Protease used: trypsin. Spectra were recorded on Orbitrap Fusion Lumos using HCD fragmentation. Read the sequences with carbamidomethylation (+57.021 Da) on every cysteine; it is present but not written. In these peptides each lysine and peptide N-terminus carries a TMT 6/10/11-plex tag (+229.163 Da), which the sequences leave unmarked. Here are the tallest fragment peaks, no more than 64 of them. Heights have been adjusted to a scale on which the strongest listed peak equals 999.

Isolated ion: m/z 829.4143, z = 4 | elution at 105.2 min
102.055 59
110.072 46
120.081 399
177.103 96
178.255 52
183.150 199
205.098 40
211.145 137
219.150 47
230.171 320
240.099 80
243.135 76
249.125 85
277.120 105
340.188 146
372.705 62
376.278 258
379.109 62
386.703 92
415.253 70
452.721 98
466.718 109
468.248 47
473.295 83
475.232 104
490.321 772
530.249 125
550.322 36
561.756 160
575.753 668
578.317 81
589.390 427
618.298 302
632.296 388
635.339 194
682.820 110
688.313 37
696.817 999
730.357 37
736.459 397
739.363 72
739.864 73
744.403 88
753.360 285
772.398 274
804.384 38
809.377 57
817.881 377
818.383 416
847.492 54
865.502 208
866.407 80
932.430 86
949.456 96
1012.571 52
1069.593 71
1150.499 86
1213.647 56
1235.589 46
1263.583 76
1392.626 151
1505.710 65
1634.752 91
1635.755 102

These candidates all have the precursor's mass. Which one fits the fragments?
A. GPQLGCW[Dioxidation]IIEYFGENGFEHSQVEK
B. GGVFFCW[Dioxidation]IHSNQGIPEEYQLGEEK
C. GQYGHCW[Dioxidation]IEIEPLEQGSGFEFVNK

Result: C, GQYGHCW[Dioxidation]IEIEPLEQGSGFEFVNK.

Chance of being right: 90%
Fragment ions:
immonium E 102.055
immonium H 110.072
immonium F 120.081
internal GF-CO 177.103
internal PL-CO 183.150
internal GF 205.098
internal PL 211.145
whole tag 230.171
internal IE 243.135
internal FE-CO 249.125
internal FE 277.120
internal IEP 340.188
y1 376.278
internal CW[Dioxidation] 379.109
b5++ 386.703
b2 415.253
b6++ 466.718
internal PLEQ 468.248
y2-NH3 473.295
y2 490.321
a3 550.322
b7++ 575.753
b3 578.317
y3 589.390
b8++ 632.296
b4 635.339
b9++ 696.817
y4 736.459
a5 744.403
b10++ 753.360
b5 772.398
b11++ 817.881
b11++ isotope 818.383
y5-H2O 847.492
y5 865.502
b12++ 866.407
b6 932.430
y6 1012.571
y7 1069.593
b7 1150.499
y9 1213.647
a8 1235.589
b8 1263.583
b9 1392.626
b10 1505.710
b11 1634.752
b11 isotope 1635.755